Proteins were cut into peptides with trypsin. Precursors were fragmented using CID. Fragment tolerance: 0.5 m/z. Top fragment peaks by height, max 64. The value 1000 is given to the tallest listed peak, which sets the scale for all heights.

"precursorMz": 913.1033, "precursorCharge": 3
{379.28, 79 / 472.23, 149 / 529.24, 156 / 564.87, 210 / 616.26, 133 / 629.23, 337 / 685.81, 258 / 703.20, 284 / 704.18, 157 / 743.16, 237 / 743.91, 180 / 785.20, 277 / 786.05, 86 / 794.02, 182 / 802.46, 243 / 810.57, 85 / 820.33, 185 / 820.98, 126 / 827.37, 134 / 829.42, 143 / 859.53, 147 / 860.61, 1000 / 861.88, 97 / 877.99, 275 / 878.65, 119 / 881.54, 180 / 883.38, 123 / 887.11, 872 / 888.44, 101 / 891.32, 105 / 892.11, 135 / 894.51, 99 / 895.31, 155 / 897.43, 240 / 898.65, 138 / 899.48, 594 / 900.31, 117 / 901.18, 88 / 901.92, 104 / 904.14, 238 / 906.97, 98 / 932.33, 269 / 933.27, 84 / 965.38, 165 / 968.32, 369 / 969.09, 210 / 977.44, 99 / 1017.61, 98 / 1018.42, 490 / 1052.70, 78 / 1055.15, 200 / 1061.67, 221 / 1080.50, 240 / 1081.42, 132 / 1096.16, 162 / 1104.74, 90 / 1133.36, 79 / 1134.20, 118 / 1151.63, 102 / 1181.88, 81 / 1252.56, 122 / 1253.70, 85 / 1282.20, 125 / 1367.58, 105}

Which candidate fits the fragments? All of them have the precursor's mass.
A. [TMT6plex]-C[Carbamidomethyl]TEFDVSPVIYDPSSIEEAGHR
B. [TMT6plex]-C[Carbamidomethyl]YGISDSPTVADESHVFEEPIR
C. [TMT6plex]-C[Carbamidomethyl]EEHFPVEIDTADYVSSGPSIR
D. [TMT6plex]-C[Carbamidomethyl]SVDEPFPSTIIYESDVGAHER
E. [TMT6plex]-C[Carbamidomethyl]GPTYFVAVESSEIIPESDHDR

C, [TMT6plex]-C[Carbamidomethyl]EEHFPVEIDTADYVSSGPSIR. Matched b and y ions per candidate: 3 for A, 3 for B, 27 for C, 3 for D and 7 for E.

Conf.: 0.99
Annotation:
887.11: b13^2
1018.42: b15^2
968.32: b14^2
629.23: b8^2
703.20: y7
785.20: b4
877.99: b13-18^2
932.33: b5
685.81: b9^2
802.46: y8
1080.50: y10
743.16: b10^2
1061.67: b16^2
564.87: b7^2
820.33: b12-18^2
794.02: b11^2
965.38: y9
704.18: y7 M+1
529.24: y5
472.23: y4
829.42: b12^2
616.26: y6
1081.42: y10 M+1
1282.20: b21^2
1252.56: y12
1367.58: y13
1151.63: y11
977.44: y18^2
786.05: b4 M+1
1253.70: y12 M+1
933.27: b5 M+1
1181.88: b19^2
1052.70: b16-18^2